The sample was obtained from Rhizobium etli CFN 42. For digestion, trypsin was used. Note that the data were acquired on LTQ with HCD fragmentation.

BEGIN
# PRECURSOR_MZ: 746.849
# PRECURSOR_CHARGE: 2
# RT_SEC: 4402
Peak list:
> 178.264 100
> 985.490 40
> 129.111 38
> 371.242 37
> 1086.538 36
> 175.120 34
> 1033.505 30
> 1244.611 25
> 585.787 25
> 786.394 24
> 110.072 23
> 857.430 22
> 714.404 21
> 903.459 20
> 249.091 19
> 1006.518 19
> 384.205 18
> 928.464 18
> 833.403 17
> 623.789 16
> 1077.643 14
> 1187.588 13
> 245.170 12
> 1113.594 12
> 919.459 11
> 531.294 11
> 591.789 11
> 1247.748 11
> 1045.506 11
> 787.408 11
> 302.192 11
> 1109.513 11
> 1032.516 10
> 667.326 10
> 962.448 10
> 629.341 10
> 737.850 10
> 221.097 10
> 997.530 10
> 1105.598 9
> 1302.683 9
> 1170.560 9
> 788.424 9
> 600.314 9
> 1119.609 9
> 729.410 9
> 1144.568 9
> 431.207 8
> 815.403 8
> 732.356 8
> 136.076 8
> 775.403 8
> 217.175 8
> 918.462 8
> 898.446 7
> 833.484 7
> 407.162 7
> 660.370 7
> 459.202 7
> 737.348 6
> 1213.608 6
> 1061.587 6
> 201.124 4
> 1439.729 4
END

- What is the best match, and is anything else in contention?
  M[+15.9949]TGTTGAAWNDPVR
Assignment confidence: almost certain

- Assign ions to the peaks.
  175.120 y1; 221.097 a2; 249.091 b2; 371.242 y3; 407.162 b4; 585.787 y11-NH3++; 600.314 y5; 737.850 prec-H2O++; 786.394 y6; 857.430 y7; 928.464 y8; 985.490 y9; 1086.538 y10; 1170.560 y11-NH3; 1187.588 y11; 1244.611 y12

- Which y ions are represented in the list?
  y1, y3, y5, y6, y7, y8, y9, y10, y11 and y12.

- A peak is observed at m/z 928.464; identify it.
  m/z 928.464 is y8: the last 8 residues (AAWNDPVR), charge 1+.

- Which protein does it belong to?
  Probable outer membrane lipoprotein (RHE_CH00187, Q2KDS5), residues 181 to 194.

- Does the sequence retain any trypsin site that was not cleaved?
  Count: 0.